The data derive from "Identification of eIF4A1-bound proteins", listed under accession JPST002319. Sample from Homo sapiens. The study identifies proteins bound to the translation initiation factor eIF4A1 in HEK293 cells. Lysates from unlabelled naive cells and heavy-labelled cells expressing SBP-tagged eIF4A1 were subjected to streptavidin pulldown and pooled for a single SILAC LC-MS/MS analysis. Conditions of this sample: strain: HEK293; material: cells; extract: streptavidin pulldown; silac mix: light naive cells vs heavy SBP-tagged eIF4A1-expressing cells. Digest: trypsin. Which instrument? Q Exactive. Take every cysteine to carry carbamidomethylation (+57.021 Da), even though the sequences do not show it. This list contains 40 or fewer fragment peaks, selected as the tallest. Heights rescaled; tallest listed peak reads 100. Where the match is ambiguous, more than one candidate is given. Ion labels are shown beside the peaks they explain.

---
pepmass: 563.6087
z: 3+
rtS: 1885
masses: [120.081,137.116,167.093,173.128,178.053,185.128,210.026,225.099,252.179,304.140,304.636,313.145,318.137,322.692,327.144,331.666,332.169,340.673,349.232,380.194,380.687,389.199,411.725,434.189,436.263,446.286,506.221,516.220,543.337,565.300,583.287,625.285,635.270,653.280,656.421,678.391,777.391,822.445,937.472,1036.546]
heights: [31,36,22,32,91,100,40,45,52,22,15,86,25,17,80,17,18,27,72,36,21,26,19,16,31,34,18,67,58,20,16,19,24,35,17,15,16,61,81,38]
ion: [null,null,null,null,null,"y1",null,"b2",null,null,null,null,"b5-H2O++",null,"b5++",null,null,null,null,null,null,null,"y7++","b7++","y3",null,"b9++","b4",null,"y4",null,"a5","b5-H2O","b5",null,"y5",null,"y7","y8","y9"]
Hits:
1. HSQYHVDGSLEK[+8.0142]DR[+10.0083] (confidence 99%)
Modified residues: a heavy SILAC label on K12 and a heavy SILAC label on R14
Elemental formula: C58[13C]12H107N17[15N]6O25
Calculated mass: 1687.8033 Da
Precursor neutral mass: 1687.804 Da
Order not fixed by the main ion series: H1-S2, Q3-Y4, G8-S9, K12-D13